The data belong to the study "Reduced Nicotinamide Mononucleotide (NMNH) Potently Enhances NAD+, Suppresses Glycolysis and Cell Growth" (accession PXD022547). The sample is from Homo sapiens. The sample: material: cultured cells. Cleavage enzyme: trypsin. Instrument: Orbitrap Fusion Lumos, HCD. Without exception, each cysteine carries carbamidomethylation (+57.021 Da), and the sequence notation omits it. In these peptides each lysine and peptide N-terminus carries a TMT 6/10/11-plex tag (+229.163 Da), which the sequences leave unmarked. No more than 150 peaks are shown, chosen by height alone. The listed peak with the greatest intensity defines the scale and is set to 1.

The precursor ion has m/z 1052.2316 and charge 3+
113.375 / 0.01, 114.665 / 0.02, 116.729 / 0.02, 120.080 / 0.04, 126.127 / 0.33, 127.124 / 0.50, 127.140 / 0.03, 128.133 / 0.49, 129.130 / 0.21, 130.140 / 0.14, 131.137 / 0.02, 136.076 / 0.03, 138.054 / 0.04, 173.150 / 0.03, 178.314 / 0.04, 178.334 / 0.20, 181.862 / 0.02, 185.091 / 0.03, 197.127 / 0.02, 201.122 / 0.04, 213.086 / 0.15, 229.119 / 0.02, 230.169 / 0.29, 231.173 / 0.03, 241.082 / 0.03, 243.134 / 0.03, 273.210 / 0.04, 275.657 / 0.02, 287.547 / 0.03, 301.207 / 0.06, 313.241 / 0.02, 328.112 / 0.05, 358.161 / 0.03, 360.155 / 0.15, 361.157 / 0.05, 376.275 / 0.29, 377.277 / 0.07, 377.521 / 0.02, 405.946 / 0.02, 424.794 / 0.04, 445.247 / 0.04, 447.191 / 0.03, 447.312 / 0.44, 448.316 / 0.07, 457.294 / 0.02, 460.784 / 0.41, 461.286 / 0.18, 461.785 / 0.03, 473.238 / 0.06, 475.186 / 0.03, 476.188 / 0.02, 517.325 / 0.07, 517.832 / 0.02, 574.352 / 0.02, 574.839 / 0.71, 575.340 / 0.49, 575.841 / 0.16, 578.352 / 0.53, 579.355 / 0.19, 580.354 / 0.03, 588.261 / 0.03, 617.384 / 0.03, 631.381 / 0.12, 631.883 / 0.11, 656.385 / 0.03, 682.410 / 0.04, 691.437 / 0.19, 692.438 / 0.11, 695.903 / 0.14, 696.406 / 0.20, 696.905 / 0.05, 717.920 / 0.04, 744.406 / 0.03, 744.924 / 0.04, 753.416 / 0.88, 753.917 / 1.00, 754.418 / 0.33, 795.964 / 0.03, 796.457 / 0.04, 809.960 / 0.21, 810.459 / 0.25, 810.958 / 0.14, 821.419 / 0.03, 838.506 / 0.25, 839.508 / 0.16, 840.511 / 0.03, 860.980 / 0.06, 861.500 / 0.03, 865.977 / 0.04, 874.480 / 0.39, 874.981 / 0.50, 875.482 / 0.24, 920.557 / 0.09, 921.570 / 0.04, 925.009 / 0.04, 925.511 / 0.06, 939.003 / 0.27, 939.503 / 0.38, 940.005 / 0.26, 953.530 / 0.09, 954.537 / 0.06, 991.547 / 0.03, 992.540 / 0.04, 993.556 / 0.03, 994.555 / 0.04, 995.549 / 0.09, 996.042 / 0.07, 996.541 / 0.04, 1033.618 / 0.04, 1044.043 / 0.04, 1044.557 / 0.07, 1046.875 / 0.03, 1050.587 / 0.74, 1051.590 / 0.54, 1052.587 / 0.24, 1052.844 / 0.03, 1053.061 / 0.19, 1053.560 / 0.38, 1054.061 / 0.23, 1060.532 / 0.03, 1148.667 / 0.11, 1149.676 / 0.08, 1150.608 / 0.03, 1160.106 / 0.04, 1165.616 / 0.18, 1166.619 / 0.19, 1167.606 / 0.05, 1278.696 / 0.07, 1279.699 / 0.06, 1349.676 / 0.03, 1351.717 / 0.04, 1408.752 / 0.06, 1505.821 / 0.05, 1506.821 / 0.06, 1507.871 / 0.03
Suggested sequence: AFKDIDIEDLEELDPDFIMAK
Confidence: 99%
Modifications: only the fixed ones; Elemental formula: C135[13C]12H231N26[15N]3O44S; Calculated mass: 3153.6764 Da; Precursor mass error: -1.1 ppm; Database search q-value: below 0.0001; Protein: Eukaryotic translation initiation factor 3 subunit A (EIF3A, Q14152); Position in protein: 652-672; Species: Homo sapiens; Precursor neutral mass: 3153.673 Da
Peak annotations: 753.917 b9^2 M+1, 753.416 b9^2, 1050.587 y7, 574.839 b6^2, 1051.590 y7 M+1, 578.352 y3, 874.981 b11^2 M+1, 127.124 reporter ion, 575.340 b6^2 M+1, 128.133 reporter ion, 447.312 y2, 460.784 b4^2, 874.480 b11^2, 939.503 b12^2 M+1, 754.418 b9^2 M+2, 126.127 reporter ion, 376.275 y1, 230.169 cleaved tag, 939.003 b12^2, 940.005 b12^2 M+2, 810.459 b10^2 M+1, 838.506 y5, 1052.587 y7 M+2, 875.482 b11^2 M+2, 129.130 reporter ion, 809.960 b10^2, 696.406 b8^2 M+1, 691.437 y4, 1166.619 y8 M+1, 579.355 y3 M+1, 1165.616 y8, 461.286 b4^2 M+1, 575.841 b6^2 M+2, 839.508 y5 M+1, 213.086 DP internal, 360.155 PDF internal, 695.903 b8^2, 130.140 reporter ion, 810.958 b10^2 M+2, 631.381 b7^2, 1148.667 b6, 692.438 y4 M+1, 631.883 b7^2 M+1, 995.549 b13^2, 953.530 y6, 920.557 b4, 1149.676 b6 M+1, 377.277 y1 M+1, 1278.696 y9, 448.316 y2 M+1, 517.325 b5^2, 954.537 y6 M+1, 1279.699 y9 M+1, 1506.821 b9 M+1, 301.207 b1, 473.238 PDFI internal, 328.112 DPD internal, 361.157 PDF internal M+1, 696.905 b8^2 M+2, 1505.821 b9, 273.210 a1, 120.080 imm(F), 1044.043 b14-H2O^2, 201.122 DI-CO internal, 580.354 y3 M+2, 231.173 cleaved tag M+1, 185.091 DP-CO internal, 461.785 b4^2 M+2, 840.511 y5 M+2, 744.406 b9-H2O^2, 358.161 DIE internal, 475.186 DPDF internal, 243.134 IE internal, 131.137 reporter ion, 229.119 DI internal